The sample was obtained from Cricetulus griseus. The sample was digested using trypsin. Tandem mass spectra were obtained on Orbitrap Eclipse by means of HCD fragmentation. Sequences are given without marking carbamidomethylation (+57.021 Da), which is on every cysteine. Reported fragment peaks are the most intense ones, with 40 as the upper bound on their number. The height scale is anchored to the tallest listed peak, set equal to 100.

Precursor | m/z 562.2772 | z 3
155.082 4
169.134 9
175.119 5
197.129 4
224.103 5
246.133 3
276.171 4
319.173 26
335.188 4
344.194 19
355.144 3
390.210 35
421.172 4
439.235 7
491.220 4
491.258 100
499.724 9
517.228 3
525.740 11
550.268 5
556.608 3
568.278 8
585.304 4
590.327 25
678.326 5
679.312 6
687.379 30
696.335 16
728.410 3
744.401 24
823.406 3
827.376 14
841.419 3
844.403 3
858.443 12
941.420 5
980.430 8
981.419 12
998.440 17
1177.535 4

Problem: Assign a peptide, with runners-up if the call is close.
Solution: KFYEQMNGPVTAGSR
Assignment confidence: confident

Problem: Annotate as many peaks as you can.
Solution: y1 175.119 | y3 319.173 | y4 390.210 | y5 491.258 | y5 2+ 246.133 | y6 590.327 | y7 687.379 | y7 2+ 344.194 | y8 744.401 | y9 858.443 | b2 276.171 | b3 439.235 | b4 568.278 | b5 696.335 | b6 827.376 | b7 941.420 | b8 998.440 | b8 2+ 499.724 | y7-H2O 2+ 335.188 | y9-NH3 841.419 | b4-H2O 550.268 | b5-H2O 678.326 | b5-NH3 679.312 | b8-H2O 980.430 | b8-NH3 981.419 | b10-NH3 1177.535 | internal-GP 155.082 | internal-PV-CO 169.134 | internal-PV 197.129 | internal-YEQ 421.172

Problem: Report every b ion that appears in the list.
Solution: b2, b3, b4, b5, b6, b7 and b8.